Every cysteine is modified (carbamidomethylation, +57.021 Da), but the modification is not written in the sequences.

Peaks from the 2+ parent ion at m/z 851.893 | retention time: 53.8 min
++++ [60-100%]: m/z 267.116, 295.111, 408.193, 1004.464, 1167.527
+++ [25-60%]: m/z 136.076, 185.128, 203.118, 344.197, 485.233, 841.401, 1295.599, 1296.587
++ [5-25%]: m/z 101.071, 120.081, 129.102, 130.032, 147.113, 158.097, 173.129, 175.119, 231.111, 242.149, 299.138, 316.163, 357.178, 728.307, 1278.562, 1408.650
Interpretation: M(ox)FLQYYLNEQGDR(+10), probability 99%
PTMs: oxidation on M1 and a heavy SILAC label on R13
Chemical formula: C69[13C]6H109N15[15N]4O24S
Matched intensity: 85%
Protein's organism: Homo sapiens
Neutral mass: 1701.771 Da
Interpreted peaks:
185.128,y1
357.178,y3
485.233,y4
728.307,y6
841.401,y7
1004.464,y8
1167.527,y9
1295.599,y10
1408.650,y11
295.111,b2
408.193,b3
1278.562,y10-NH3
231.111,b2-CH4SO
344.197,b3-CH4SO
267.116,a2
242.149,int(LQ)
101.071,imm Q
120.081,imm F
136.076,imm Y

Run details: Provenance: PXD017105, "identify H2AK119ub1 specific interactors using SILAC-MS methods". The sample was prepared from Homo sapiens. Experimental condition: strain: HEK293T; material: nuclear extract pull-down; extract: mononucleosome pull-down, in-gel digest; bait: H2AK119ub1 mononucleosome and unmodified H2A mononucleosome mixed. Proteolysis was carried out with trypsin. Instrument used: Q Exactive. Fragmentation used: HCD.